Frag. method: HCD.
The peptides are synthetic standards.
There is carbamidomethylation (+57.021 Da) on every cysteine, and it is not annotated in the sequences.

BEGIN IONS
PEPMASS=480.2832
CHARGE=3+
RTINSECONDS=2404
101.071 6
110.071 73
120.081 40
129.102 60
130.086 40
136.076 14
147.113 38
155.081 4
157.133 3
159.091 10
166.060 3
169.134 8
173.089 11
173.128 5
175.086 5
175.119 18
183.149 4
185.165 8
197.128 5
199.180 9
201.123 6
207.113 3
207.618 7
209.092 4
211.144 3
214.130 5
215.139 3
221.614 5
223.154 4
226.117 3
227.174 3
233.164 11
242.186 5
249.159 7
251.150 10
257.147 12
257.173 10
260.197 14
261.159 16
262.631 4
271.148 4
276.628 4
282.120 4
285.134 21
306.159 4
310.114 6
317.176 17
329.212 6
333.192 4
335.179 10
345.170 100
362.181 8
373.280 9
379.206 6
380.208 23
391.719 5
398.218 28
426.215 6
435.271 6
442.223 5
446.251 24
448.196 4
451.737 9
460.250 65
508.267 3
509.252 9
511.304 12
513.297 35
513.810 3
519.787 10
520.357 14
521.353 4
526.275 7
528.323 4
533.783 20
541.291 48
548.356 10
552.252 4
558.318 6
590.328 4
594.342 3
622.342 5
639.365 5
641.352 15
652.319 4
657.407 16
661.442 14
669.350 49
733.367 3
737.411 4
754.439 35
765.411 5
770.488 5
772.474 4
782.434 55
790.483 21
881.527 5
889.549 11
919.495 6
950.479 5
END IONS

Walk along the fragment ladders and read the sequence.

Precursor m/z 480.2832 at 3+ works out to 1437.828 Da neutral mass.

Series: y; read from: C-terminus; start: water plus a proton (19.018):
y1 147.113: +128.095 = K
y2 260.197: +113.084 = L/I
y3 373.280: +113.083 = L/I
y5 657.407: +284.127 = a gap, perhaps F + H
y6 770.488: +113.081 = L/I
The last y ion falls 668.35 short of MH+, which corresponds to a stretch that the mass alone does not identify

Stepping through the b ions from the N-terminus, beginning from a proton (1.007):
b2 214.130: +213.123 = a gap, perhaps G + R, or N + V
b3 345.170: +131.040 = M
b4 442.223: +97.053 = P
b5 541.291: +99.068 = V
b6 669.350: +128.059 = Q
b7 782.434: +113.084 = L/I
b8 919.495: +137.061 = H

b 919.495 plus y 373.280 differs from the neutral mass plus two protons by 147.07 = F

Combined: (213.123 Da)MPVQLHFLLK. These steps give only the mass of each gap. L is written for L/I.

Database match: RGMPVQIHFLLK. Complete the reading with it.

RG accounts for the 213.123 gap (calc. 213.123).
Calculated mass 1437.828 Da; observed 1437.828 Da.

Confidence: 0.99
Annotated peaks: 147.113 is y1, 260.197 is y2, 373.280 is y3, 657.407 is y5, 770.488 is y6, 214.130 is b2, 345.170 is b3, 173.089 is b3(2+), 442.223 is b4, 221.614 is b4(2+), 541.291 is b5, 271.148 is b5(2+), 669.350 is b6, 335.179 is b6(2+), 782.434 is b7, 391.719 is b7(2+), 919.495 is b8, 460.250 is b8(2+), 533.783 is b9(2+), 590.328 is b10(2+), 129.102 is y1-H2O, 130.086 is y1-NH3, 242.186 is y2-H2O, 881.527 is y7-NH3, 652.319 is b6-NH3, 765.411 is b7-NH3, 451.737 is b8-NH3(2+), 317.176 is a3, 513.297 is a5, 641.352 is a6, 754.439 is a7, 169.134 is int(PV-CO), 197.128 is int(PV), 199.180 is int(LL-CO), 223.154 is int(IH-CO), 227.174 is int(LL), 233.164 is int(FL-CO), 251.150 is int(IH), 261.159 is int(FL), 285.134 is int(HF), 379.206 is int(QIH), 398.218 is int(IHF), 511.304 is int(IHFL), 526.275 is int(QIHF), 101.071 is immonium Q, 110.071 is immonium H, 120.081 is immonium F